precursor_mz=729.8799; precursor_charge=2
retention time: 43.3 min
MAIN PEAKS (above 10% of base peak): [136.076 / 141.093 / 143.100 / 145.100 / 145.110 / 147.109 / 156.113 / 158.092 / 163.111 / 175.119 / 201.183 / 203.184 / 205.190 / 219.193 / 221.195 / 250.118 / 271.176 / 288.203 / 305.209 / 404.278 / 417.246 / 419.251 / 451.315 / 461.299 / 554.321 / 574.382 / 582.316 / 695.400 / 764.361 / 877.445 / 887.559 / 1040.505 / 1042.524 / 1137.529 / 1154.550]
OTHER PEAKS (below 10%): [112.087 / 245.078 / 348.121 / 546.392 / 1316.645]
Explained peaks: 175.119 (y1), 288.203 (y2), 417.246 (y3), 764.361 (y6), 877.445 (y7), 1040.505 (y8), 419.251 (b1), 582.316 (b2), 695.400 (b3), 1042.524 (b6), 158.092 (y1-NH3), 271.176 (y2-NH3), 554.321 (a2), 245.078 (int. DE), 348.121 (int. TMD), 112.087 (imm. R-NH3), 136.076 (imm. Y)
Call: (itraq8)-NYITMDELR - very strong
Modified residues: an iTRAQ 8-plex tag on the N-terminus
Elemental formula: C56[13C]7H103N16[15N]O20S
Error: -2.7 ppm
Matched intensity: 55%
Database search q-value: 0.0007
Protein's organism: Homo sapiens
Precursor neutral mass: 1457.745 Da
Order not shown by the fragments: T4-D6

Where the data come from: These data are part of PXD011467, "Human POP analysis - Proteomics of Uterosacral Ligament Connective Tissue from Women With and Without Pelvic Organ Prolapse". The sample was obtained from Homo sapiens. Recorded for this sample: material: uterosacral ligament connective tissue. The proteins had been digested by trypsin. MS/MS acquired on Q Exactive.